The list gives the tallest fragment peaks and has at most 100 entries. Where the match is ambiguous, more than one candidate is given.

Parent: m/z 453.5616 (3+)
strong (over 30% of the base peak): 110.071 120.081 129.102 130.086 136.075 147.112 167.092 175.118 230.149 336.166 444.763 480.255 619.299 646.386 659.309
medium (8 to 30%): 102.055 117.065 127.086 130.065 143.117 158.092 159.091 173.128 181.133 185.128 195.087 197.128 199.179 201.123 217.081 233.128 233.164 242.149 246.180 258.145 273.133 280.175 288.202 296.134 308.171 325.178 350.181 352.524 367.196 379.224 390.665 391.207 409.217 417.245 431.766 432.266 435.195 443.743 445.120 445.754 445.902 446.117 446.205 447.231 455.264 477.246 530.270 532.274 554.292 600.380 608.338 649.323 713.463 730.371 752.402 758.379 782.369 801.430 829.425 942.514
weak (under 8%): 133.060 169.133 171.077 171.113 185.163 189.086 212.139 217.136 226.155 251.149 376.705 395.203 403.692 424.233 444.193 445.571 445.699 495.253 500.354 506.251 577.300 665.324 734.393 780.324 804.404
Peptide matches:
- TH(cam)LAPYSDELR [0.65]
- (cam)-THLAPYSDELR [0.10]
Fragment annotation for the leading candidate: 102.06 Imm-E | 110.07 Imm-H | 136.08 Imm-Y | 158.09 y1-NH3 | 175.12 y1 | 288.20 y2 | 296.13 b2 | 391.21 b3-H2O | 409.22 b3 | 417.25 y3 | 480.26 b4 | 532.27 y4 | 577.30 b5 | 619.30 y5 | 782.37 y6

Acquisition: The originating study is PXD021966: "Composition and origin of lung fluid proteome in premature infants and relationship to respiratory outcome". The analysed material came from Homo sapiens. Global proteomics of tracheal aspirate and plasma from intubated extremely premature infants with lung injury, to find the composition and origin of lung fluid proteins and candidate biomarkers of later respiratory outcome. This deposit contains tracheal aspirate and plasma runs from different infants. Recorded for this sample: material: blood plasma; clinical group: intubated premature infant with lung injury. Enzymatic digestion was performed using trypsin. Instrument: Q Exactive; fragmentation: HCD.